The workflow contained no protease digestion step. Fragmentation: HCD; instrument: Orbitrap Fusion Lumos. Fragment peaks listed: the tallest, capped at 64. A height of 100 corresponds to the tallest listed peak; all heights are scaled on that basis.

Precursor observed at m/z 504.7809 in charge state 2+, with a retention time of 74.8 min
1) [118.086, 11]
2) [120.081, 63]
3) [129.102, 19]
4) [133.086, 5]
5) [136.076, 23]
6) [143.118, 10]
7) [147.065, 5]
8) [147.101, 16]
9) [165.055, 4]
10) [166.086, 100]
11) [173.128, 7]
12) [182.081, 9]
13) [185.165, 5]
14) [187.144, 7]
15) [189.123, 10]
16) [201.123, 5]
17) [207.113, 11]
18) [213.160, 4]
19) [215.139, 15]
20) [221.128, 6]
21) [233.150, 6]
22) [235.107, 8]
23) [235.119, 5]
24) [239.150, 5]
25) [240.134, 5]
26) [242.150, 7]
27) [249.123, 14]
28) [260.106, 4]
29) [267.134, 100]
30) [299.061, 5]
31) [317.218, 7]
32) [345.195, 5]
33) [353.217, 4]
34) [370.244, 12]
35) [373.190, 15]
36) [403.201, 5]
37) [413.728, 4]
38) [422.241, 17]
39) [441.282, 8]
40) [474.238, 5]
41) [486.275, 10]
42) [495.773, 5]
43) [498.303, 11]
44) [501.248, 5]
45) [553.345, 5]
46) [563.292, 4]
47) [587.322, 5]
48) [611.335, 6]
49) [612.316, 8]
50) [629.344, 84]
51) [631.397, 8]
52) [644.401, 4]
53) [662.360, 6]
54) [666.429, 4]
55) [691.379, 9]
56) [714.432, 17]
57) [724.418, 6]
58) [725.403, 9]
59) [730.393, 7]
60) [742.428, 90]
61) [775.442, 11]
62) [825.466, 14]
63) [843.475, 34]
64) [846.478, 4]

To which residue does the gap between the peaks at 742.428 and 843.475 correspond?
For a gap of 101.047, the match is threonine (T), with residue mass 101.048.

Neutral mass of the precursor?
1007.547 Da, i.e. (m/z − 1.00728) × 2.

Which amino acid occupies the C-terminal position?
F (phenylalanine).

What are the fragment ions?
| m/z | ion |
|---|---|
| 166.09 | y1 |
| 267.13 | y2 |
| 370.24 | b3 |
| 441.28 | b4 |
| 498.30 | b5 |
| 629.34 | b6 |
| 742.43 | b7 |
| 843.48 | b8 |
| 422.24 | b8++ |
| 249.12 | y2-H2O |
| 239.15 | b2-H2O |
| 240.13 | b2-NH3 |
| 353.22 | b3-NH3 |
| 611.34 | b6-H2O |
| 612.32 | b6-NH3 |
| 724.42 | b7-H2O |
| 725.40 | b7-NH3 |
| 825.47 | b8-H2O |
| 413.73 | b8-NH3++ |
| 714.43 | a7 |
| 495.77 | parent-H2O++ |
| 187.14 | int. IT-CO |
| 215.14 | int. IT |
| 242.15 | int. QL |
| 260.11 | int. AGM |
| 373.19 | int. LAGM |
| 403.20 | int. GMIT |
| 120.08 | imm(F) |

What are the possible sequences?
KQLAGMITF, probability 99%

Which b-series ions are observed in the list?
b3, b4, b5, b6, b7 and b8.